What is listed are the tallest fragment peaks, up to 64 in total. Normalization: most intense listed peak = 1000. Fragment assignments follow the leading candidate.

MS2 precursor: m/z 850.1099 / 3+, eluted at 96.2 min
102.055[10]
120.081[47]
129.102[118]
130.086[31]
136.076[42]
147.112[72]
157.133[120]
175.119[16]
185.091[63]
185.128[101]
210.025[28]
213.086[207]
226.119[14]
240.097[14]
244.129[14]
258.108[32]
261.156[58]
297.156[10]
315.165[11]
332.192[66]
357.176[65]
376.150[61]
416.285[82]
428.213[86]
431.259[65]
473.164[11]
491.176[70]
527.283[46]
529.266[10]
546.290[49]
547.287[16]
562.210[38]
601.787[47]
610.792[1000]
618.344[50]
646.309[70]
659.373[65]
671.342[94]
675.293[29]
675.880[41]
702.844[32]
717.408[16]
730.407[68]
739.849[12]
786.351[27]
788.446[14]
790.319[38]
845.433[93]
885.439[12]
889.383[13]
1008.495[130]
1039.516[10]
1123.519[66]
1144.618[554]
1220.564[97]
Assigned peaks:
102.055,immonium E
129.102,y1-H2O
130.086,y1-NH3
136.076,immonium Y
147.112,y1
157.133,int. LA-CO
185.091,a2
185.128,int. LA
213.086,b2
244.129,y2-NH3
261.156,y2
315.165,y3-NH3
332.192,y3
376.150,int. PDY
431.259,y4
491.176,int. PDYD
529.266,y5-NH3
546.290,y5
562.210,int. PDYDA
601.787,y11-H2O^2
610.792,y11^2
646.309,y12^2
659.373,y6
675.293,int. PDYDAL
730.407,y7
845.433,y8
1008.495,y9
1123.519,y10
1144.618,b10
1220.564,y11
Possible sequences:
1. PDGEKKAYVRLAPDYDALDVANK (0.99)
Calculated mass: 2547.2969 Da | Error: +4.3 ppm | Bonds covered: 14 of 22 | Protein: Large ribosomal subunit protein uL23 (RPL23A, P62750) | Location: 130-152 | Taxon: Homo sapiens | Measured neutral mass: 2547.308 Da | Order taken from the database: P1-D2, G3-R10

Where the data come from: This sample is of Homo sapiens origin. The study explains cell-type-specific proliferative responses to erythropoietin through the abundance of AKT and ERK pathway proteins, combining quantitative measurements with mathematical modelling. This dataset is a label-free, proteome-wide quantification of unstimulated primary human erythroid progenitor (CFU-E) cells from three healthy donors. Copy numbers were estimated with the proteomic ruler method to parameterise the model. Recorded for this sample: strain: primary erythroid progenitor (CFU-E) cells; material: whole cell lysate; clinical group: healthy donor; treatment: unstimulated, growth factor deprived; method: label-free LC-MS/MS, Q Exactive. Digested with trypsin. Note that fragmentation was by HCD.